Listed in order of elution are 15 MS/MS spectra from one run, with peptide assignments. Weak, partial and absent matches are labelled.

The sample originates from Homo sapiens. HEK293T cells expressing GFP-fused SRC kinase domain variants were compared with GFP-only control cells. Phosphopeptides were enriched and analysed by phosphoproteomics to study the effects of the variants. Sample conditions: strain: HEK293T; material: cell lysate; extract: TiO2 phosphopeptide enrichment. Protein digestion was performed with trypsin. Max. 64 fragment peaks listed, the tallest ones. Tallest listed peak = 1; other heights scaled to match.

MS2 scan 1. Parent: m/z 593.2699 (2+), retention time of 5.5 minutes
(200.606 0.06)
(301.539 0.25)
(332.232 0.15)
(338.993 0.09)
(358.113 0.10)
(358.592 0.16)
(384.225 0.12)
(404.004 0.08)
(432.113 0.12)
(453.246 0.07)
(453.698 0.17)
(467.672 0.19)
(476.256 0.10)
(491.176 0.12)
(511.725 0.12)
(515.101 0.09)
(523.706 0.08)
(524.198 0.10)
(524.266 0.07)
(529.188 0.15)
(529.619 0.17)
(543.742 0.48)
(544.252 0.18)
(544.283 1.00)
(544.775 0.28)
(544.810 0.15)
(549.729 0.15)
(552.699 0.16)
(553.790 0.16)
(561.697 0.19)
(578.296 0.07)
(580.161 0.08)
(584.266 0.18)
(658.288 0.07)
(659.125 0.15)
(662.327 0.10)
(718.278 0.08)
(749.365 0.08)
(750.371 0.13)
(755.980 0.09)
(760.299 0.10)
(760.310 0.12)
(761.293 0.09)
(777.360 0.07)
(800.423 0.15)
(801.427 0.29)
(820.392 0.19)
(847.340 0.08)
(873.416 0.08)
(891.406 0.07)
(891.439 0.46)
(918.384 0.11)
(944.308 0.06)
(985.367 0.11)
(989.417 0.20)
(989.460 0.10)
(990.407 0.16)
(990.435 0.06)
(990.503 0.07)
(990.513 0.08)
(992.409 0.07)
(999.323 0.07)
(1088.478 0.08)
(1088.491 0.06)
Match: PVAASTC(cam)S(ph)GKK [0.85]; PVAAST(ph)C(cam)SGKK [0.10]
Localization is not certain.
Elemental formula: C45H81N14O19PS | Calculated monoisotopic mass: 1184.5261 Da | Precursor error: -0.7 ppm | Share of listed intensity explained: 30% | Protein: Protein regulator of cytokinesis 1 (PRC1, O43663)
Ions assigned for the first candidate:
y3 332.232
parent-H3PO4²⁺ 544.283
parent-H2O²⁺ 584.266
y6-H3PO4 662.327
y7-H3PO4 749.365
y6 760.310
y8-H3PO4 820.392
y7 847.340
y9-H3PO4 891.439
y8 918.384
y9 989.417
y10-H3PO4 990.503
y10 1088.478

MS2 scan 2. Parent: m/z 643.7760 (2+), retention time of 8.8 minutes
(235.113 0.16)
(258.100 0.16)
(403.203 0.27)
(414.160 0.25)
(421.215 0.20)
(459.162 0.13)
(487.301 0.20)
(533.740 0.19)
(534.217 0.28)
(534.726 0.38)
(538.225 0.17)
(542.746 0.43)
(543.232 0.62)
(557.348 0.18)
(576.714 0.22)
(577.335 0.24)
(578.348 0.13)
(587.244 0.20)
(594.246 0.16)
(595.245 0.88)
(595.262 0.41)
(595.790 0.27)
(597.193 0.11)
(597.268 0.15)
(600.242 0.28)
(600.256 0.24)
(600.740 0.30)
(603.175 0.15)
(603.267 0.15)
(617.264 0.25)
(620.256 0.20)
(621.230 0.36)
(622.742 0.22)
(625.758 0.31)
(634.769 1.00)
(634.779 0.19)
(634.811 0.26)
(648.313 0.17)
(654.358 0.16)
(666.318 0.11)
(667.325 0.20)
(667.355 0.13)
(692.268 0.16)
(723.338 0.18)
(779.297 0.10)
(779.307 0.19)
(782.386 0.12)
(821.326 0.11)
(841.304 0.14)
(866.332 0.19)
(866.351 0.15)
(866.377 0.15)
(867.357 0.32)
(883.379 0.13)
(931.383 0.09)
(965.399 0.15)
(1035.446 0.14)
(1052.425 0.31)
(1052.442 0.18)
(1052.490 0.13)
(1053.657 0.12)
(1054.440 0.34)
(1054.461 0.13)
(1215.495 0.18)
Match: PHSVSSAGSSY(ph)K [0.99]
Elemental formula: C51H80N15O22P | Calculated monoisotopic mass: 1285.5340 Da | Precursor error: +2.7 ppm | Share of listed intensity explained: 28% | Protein: Ubinuclein-1 (UBN1, Q9NPG3)
Ions assigned:
b4-H2O 403.203
b4 421.215
y3-H2O 459.162
y11²⁺ 595.245
y5 621.230
parent-H2O²⁺ 634.769
b7-H2O 648.313
b7 666.318
y6 692.268
b8 723.338
y7 779.297
y8 866.332
y9 965.399
y10 1052.425

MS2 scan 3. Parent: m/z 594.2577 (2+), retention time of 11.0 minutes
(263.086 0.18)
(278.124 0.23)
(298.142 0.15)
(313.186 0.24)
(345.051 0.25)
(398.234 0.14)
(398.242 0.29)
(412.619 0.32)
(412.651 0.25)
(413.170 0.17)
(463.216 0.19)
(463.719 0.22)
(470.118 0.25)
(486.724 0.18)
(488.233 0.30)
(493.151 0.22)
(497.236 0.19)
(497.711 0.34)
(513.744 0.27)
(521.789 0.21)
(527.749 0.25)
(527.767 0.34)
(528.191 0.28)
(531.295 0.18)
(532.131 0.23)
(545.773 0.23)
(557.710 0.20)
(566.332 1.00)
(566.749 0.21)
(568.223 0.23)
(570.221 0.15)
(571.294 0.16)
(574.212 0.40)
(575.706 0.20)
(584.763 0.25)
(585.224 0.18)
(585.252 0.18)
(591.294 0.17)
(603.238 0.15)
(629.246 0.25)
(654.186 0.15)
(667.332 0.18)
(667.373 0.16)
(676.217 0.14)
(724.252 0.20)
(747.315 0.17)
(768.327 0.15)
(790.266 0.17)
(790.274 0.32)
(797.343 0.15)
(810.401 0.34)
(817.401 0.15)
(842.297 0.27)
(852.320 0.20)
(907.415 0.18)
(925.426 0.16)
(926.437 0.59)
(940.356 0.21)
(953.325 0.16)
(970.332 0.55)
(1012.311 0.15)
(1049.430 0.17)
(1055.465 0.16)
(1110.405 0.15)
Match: KPATPAEDDED [0.40]
Ions assigned:
y2 263.086
b4 398.242
b9²⁺ 463.216
b6 566.332
parent-H2O²⁺ 585.252
y7 790.274
b8 810.401
b9-H2O 907.415
b9 925.426

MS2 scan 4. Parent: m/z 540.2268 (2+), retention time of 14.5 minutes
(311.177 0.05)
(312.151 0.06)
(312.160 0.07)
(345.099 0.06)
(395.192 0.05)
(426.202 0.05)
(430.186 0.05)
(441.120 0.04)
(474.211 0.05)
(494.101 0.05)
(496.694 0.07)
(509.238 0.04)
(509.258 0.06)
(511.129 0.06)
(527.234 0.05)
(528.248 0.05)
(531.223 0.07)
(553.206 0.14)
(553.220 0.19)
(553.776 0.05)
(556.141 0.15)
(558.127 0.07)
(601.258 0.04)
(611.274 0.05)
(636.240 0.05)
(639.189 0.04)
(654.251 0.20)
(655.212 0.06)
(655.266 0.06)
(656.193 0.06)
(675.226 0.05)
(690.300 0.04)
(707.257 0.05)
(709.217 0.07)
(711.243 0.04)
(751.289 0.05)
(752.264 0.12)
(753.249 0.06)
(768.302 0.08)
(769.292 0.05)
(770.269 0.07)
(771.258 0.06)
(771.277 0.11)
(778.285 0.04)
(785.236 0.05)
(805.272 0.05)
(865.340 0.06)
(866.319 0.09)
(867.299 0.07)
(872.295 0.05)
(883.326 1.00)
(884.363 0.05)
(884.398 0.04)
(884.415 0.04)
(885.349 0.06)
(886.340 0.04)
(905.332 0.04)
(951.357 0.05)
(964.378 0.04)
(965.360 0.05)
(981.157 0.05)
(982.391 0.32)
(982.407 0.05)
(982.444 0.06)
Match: PVDNTY(ph)YK [0.95]; PVDNTYY(ph)K [0.05]
Localization is not certain.
Elemental formula: C46H67N10O18P | Calculated monoisotopic mass: 1078.4372 Da | Precursor error: +1.7 ppm | Share of listed intensity explained: 45% | Protein: Targeting protein for Xklp2 (TPX2, Q9ULW0)
Ions assigned for the first candidate:
b3 312.151
b4 426.202
b5-H2O 509.238
parent-H2O²⁺ 531.223
y3 553.206
y4-H2O 636.240
y4 654.251
b6-H2O 752.264
b6-NH3 753.249
y5 768.302
b6 770.269
y6 883.326
y7-H2O 964.378
y7-NH3 965.360
y7 982.391

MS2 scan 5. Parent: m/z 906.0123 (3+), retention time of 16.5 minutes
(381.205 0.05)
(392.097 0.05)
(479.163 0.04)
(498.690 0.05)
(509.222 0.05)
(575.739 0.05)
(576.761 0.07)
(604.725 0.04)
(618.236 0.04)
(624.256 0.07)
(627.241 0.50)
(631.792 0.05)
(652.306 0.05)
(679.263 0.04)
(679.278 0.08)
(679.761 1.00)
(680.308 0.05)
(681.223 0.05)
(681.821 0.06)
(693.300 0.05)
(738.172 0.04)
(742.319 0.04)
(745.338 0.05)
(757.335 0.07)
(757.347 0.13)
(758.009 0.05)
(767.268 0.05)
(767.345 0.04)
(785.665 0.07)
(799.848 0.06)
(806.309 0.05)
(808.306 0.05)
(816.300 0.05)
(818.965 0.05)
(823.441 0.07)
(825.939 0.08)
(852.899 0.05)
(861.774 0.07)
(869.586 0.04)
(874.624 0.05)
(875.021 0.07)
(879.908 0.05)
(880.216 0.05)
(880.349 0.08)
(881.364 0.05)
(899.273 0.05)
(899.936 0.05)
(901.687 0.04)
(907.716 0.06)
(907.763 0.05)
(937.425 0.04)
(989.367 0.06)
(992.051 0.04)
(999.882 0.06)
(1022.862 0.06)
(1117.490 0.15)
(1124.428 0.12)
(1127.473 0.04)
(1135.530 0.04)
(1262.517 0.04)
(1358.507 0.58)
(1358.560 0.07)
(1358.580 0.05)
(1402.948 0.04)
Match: none found

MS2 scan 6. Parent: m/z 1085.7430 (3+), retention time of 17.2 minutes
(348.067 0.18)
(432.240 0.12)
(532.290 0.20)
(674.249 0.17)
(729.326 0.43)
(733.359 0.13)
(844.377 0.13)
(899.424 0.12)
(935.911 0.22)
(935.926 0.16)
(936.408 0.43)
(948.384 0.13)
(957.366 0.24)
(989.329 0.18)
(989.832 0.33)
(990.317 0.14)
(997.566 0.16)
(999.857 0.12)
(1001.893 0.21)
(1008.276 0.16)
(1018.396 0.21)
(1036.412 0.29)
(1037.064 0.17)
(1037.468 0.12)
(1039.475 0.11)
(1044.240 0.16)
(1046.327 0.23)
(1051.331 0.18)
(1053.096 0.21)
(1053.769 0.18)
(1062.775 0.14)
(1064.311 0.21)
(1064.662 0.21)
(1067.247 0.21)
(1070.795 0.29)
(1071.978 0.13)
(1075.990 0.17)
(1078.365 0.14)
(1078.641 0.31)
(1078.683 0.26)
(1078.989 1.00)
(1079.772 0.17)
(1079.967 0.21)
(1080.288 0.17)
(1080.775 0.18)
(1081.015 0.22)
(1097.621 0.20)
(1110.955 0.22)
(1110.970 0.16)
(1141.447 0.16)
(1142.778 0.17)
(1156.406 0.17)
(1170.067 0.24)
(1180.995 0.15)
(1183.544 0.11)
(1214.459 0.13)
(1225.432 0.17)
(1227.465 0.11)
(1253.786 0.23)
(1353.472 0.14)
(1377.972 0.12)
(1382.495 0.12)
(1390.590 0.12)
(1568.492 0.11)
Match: MC(cam)RDGY(ph)EPC(cam)VNEGM(ox)C(cam)VTYHNGTGYC(cam)K picked at isotope +1 [0.20]; M(ox)C(cam)RDGY(ph)EPC(cam)VNEGMC(cam)VTYHNGTGYC(cam)K picked at isotope +1 [0.15]; TC(cam)HSRDSQC(cam)DEATC(cam)NNGGTC(cam)YDEGDAFK [0.05]
Ions assigned for the first candidate:
y8 936.408
b17²⁺ 1078.365

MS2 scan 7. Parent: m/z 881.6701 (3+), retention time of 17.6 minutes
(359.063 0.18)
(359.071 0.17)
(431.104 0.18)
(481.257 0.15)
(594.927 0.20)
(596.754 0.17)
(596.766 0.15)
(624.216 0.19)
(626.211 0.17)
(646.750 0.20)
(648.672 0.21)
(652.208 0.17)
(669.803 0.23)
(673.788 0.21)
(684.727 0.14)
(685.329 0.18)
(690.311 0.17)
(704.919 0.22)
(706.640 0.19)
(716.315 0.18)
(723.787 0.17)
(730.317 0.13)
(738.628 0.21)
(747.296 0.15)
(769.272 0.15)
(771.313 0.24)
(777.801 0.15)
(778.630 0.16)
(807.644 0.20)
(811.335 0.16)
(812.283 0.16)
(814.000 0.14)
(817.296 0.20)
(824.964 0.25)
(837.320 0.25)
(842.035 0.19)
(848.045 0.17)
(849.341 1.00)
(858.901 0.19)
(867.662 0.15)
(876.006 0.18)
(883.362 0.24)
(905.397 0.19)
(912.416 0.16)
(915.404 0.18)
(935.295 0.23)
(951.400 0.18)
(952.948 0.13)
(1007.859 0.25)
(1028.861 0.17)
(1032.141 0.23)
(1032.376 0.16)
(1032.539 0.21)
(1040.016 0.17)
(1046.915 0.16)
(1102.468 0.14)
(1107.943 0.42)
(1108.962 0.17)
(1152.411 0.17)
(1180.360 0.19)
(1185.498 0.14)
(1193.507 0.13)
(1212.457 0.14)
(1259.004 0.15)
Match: none found

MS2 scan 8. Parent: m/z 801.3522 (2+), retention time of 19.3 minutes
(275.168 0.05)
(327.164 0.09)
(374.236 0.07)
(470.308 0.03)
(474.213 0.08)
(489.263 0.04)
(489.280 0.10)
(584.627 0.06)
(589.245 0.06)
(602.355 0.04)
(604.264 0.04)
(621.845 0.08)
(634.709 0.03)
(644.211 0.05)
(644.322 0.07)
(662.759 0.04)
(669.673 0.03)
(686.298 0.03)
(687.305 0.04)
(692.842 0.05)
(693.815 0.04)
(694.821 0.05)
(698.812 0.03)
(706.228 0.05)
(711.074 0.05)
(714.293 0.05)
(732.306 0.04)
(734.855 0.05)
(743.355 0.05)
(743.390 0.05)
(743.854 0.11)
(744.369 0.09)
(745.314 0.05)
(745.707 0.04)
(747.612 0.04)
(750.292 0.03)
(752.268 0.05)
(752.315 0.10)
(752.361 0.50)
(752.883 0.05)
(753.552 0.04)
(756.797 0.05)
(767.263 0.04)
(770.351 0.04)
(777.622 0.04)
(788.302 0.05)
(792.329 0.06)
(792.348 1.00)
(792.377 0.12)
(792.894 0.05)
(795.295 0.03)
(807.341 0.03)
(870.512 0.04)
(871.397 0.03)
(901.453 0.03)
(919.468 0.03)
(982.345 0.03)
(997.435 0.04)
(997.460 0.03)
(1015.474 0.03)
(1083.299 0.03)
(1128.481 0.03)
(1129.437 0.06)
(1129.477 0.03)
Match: ESKEEETS(ph)IDVAGK [0.70]; ESKEEET(ph)SIDVAGK [0.25]
Localization is not certain.
Protein: Monocarboxylate transporter 1 (SLC16A1, P53985)
Ions assigned for the first candidate:
y3 275.168
b3-H2O 327.164
y4 374.236
b4 474.213
y5 489.263
y6 602.355
y12-H3PO4²⁺ 644.322
b6-H2O 714.293
b6 732.306
y7-NH3 752.315
parent-H3PO4²⁺ 752.361
parent-H2O²⁺ 792.348
y9-H3PO4 901.453
b8-H2O 982.345
b9-H3PO4 1015.474
y10 1128.481
y10 13C 1129.477

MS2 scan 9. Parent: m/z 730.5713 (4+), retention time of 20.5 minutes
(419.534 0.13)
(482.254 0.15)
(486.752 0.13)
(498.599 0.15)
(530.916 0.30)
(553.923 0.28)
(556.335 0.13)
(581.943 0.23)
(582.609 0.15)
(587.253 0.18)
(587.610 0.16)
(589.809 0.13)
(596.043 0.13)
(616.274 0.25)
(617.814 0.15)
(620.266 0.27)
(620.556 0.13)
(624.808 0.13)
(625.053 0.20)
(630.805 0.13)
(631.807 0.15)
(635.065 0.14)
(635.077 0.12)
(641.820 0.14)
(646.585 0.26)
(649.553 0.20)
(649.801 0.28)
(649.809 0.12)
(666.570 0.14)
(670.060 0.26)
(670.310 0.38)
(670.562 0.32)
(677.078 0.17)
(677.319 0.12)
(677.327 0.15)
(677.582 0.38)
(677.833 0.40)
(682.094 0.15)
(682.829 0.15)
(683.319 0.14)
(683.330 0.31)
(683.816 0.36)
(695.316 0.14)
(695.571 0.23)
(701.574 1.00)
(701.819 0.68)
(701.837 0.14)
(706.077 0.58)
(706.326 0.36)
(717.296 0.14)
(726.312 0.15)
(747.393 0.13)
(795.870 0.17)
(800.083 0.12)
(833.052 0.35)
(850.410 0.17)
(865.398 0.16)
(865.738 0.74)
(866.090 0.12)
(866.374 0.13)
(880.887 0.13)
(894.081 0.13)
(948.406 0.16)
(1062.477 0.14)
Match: no confident match

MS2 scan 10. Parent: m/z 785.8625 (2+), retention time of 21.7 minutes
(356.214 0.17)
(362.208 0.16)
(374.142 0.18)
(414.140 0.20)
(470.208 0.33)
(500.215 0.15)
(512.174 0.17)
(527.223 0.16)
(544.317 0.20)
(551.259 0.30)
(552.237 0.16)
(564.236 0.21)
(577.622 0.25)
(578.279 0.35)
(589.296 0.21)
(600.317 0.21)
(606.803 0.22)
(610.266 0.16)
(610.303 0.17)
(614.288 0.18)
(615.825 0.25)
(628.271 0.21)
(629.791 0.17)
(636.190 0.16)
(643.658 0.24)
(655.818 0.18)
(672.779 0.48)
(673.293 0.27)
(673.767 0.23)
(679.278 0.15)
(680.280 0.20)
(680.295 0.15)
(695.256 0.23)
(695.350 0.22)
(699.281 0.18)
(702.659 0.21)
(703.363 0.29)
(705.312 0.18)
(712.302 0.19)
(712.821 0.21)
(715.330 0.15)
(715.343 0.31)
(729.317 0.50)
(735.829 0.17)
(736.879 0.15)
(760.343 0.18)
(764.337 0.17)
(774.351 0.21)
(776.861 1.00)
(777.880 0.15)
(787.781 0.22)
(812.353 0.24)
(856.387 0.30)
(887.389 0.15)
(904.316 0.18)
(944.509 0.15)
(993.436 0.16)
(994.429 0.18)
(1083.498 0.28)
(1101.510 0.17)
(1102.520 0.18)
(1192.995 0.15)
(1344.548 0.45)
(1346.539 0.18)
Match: LLY(ph)GTEVHTDTNK [0.99]
Elemental formula: C65H104N17O26P | Calculated monoisotopic mass: 1569.7076 Da | Precursor error: +1.8 ppm | Share of listed intensity explained: 42% | Protein: Chloride intracellular channel protein 1 (CLIC1, O00299)
Ions assigned:
y3 362.208
internal LY(ph)G 414.140
b3 470.208
b4 527.223
y10²⁺ 551.259
y5 578.279
b5-H2O 610.266
b5 628.271
y11²⁺ 672.779
b12²⁺ 712.821
y6 715.343
y12²⁺ 729.317
parent-H3PO4²⁺ 736.879
parent-H2O²⁺ 776.861
b7 856.387
b8 993.436
y10-H2O 1083.498
y10 1101.510
y10 13C 1102.520
y11 1344.548

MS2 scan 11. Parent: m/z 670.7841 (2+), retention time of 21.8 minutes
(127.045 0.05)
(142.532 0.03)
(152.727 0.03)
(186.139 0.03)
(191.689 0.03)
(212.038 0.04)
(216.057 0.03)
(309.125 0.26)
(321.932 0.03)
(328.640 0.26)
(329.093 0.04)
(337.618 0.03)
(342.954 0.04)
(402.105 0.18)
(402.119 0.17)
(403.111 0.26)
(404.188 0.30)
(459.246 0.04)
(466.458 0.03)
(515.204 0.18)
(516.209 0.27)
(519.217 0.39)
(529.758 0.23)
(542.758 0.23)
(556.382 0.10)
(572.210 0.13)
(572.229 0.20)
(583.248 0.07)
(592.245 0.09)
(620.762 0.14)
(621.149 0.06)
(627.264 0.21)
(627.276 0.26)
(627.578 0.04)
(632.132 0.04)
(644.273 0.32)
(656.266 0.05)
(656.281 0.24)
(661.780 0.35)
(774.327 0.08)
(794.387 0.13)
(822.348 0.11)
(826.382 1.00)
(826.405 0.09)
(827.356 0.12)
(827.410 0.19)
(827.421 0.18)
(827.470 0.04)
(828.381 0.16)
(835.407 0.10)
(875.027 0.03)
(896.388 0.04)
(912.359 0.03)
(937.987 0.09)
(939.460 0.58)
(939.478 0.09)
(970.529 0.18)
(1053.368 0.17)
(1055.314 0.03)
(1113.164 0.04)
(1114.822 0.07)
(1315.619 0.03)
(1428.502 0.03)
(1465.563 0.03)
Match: SAY(ph)LGLHDNDR [0.85]; S(ph)AYLGLHDNDR [0.10]
Localization is not certain.
Elemental formula: C53H82N17O22P | Calculated monoisotopic mass: 1339.5558 Da | Precursor error: -1.6 ppm | Share of listed intensity explained: 42%
Ions assigned for the first candidate:
y5²⁺ 328.640
b3 402.105
y3 404.188
y4 519.217
b5 572.210
y9-NH3²⁺ 583.248
y10²⁺ 627.264
y5 656.281
parent-H2O²⁺ 661.780
b7 822.348
y7 826.382
y8 939.460

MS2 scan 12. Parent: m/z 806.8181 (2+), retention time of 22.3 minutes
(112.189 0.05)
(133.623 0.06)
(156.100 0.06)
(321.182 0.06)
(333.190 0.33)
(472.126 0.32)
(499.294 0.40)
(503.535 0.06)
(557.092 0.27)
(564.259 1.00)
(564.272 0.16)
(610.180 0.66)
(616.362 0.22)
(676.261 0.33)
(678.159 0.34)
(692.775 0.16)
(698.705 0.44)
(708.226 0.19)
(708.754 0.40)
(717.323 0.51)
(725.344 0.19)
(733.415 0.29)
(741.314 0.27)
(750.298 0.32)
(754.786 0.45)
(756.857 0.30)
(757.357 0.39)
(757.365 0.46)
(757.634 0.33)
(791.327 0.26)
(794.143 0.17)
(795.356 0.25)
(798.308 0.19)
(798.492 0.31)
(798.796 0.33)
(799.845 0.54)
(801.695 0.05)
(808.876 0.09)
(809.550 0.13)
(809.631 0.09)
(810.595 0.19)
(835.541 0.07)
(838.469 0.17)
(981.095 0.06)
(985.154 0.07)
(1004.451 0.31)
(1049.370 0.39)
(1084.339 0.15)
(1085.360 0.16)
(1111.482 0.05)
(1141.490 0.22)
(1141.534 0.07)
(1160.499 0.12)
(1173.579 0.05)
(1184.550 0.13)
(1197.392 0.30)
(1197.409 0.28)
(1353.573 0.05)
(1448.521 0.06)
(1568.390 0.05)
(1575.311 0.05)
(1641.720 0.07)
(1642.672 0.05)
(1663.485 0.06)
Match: NNY(ph)HPVEDAC(cam)WK [0.45]
Ions assigned:
y2 333.190
b3 472.126
y4 564.259
y10²⁺ 692.775
parent-NH3²⁺ 798.308
y8 1004.451
b8 1049.370
y9 1141.490
b11-H2O 1448.521

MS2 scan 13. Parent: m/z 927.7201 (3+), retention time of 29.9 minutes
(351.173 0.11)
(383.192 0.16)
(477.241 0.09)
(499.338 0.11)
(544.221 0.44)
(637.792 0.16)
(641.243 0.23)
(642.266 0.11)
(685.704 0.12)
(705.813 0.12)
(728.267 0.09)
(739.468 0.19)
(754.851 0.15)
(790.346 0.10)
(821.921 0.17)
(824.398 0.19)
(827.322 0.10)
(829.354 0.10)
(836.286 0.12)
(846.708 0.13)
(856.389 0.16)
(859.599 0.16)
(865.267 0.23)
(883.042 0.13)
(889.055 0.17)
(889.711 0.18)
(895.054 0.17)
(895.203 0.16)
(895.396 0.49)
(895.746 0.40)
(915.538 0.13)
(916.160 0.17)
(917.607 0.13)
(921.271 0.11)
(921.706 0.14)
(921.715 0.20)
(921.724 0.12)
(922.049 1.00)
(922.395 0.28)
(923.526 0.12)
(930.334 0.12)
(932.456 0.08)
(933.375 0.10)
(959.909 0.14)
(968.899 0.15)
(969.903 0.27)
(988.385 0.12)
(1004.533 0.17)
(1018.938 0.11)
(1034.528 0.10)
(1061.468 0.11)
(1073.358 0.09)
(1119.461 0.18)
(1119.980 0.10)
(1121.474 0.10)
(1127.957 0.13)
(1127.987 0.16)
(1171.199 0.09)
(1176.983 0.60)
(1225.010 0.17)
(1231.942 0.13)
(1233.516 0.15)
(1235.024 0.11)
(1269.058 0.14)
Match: EDALDDSVSSSS(ph)VHAS(ph)PLASS(ph)PVRK [0.25]; EDALDDSVS(ph)SSSVHAS(ph)PLASS(ph)PVRK [0.20]; EDALDDSVSS(ph)SSVHAS(ph)PLASS(ph)PVRK [0.15]; EDALDDSVSSS(ph)SVHAS(ph)PLASS(ph)PVRK [0.10]
Localization is not certain.
Ions assigned for the first candidate:
y4 499.338
b5 544.221
b6-H2O 641.243
b7-H2O 728.267
y13²⁺ 754.851
y7 824.398
y14-H2O²⁺ 829.354
parent-H3PO4³⁺ 895.054
parent-H2O³⁺ 921.715
parent-NH3³⁺ 922.049
y17²⁺ 968.899
y9 1034.528
y20²⁺ 1119.461
y21-H3PO4²⁺ 1127.987
y21²⁺ 1176.983
y22-NH3²⁺ 1225.010
y22²⁺ 1233.516

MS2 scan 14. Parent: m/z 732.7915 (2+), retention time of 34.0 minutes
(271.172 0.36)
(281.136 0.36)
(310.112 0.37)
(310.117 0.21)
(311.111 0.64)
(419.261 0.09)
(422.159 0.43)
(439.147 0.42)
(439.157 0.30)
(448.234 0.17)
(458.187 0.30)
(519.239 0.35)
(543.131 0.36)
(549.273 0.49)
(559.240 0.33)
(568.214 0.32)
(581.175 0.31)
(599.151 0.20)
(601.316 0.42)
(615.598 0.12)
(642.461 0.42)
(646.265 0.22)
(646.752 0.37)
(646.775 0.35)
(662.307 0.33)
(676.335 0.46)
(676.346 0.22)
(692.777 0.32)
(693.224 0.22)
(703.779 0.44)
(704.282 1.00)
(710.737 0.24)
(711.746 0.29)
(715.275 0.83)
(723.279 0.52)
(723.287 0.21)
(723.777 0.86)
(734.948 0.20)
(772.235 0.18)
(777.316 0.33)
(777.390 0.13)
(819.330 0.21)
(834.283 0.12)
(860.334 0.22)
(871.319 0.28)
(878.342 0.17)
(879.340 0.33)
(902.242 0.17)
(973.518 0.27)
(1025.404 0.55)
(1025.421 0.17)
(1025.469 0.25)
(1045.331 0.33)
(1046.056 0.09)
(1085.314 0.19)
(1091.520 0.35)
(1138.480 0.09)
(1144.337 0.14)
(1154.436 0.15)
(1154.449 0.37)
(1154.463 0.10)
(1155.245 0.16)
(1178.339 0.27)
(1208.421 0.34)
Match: GDHEFTDY(ph)MIR picked at isotope +1 [0.75]
Ions assigned:
b3 310.117
b4 439.157
b5-H2O 568.214
y9²⁺ 646.265
y10²⁺ 703.779
y10²⁺ 13C 704.282
parent-H2O²⁺ 723.279
parent-NH3²⁺ 723.777
y6-H2O 860.334
y6 878.342
y6 13C 879.340
y7 1025.421
b8 1045.331
y8 1154.463

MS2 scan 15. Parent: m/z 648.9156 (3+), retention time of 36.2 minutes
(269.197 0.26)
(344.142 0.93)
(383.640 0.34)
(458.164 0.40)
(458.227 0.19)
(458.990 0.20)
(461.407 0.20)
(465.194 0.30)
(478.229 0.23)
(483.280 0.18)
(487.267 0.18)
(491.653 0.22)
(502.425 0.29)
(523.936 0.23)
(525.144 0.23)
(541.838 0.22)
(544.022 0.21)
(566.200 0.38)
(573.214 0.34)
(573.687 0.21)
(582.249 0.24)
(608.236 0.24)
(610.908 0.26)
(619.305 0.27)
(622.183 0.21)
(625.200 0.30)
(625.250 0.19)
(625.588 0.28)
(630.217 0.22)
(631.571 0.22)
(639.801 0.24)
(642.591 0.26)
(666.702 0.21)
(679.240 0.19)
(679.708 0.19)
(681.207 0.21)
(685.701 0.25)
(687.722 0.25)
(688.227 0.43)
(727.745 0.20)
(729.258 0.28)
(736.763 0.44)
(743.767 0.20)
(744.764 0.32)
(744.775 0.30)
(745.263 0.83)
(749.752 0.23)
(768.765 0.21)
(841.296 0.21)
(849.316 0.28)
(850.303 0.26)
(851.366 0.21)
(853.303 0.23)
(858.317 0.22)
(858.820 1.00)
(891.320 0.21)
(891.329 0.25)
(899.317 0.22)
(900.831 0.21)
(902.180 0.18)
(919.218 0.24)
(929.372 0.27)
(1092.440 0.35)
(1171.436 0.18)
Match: unidentified